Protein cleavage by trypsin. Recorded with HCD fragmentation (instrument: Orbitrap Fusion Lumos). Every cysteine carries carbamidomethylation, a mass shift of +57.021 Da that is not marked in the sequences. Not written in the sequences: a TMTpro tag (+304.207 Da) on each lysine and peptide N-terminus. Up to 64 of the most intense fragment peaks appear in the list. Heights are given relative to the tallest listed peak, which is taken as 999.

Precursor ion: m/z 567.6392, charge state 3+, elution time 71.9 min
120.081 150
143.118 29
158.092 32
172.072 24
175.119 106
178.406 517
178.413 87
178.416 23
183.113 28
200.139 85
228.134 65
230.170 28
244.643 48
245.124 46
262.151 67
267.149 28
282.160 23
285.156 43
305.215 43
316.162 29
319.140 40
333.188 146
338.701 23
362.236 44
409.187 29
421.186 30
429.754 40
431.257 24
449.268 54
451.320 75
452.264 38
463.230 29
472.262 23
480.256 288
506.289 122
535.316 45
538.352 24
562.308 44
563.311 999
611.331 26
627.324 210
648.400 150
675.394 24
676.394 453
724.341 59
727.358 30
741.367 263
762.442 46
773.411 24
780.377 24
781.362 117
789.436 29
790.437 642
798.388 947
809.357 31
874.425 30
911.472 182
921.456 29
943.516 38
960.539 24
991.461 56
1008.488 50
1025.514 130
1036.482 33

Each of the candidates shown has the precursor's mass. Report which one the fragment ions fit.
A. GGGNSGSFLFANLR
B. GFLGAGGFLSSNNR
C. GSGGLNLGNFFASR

C: GSGGLNLGNFFASR.

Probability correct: 0.99
Identified fragments:
- 120.081: immonium F
- 158.092: y1-NH3
- 172.072: GN internal
- 175.119: y1
- 200.139: LN-CO internal
- 228.134: LN internal
- 245.124: y2-NH3
- 262.151: y2
- 285.156: GLN internal
- 305.215: whole tag
- 316.162: y3-NH3
- 319.140: GNF internal
- 333.188: y3
- 362.236: b1
- 409.187: NFF internal
- 431.257: b2-H2O
- 449.268: b2
- 463.230: y4-NH3
- 480.256: y4
- 506.289: b3
- 535.316: a4
- 563.311: b4
- 627.324: y5
- 648.400: a5
- 676.394: b5
- 724.341: y6-NH3
- 741.367: y6
- 762.442: a6
- 773.411: b6-NH3
- 780.377: y7-H2O
- 781.362: y7-NH3
- 790.437: b6
- 798.388: y7
- 911.472: y8
- 943.516: b8-NH3
- 960.539: b8
- 1008.488: y9-NH3
- 1025.514: y9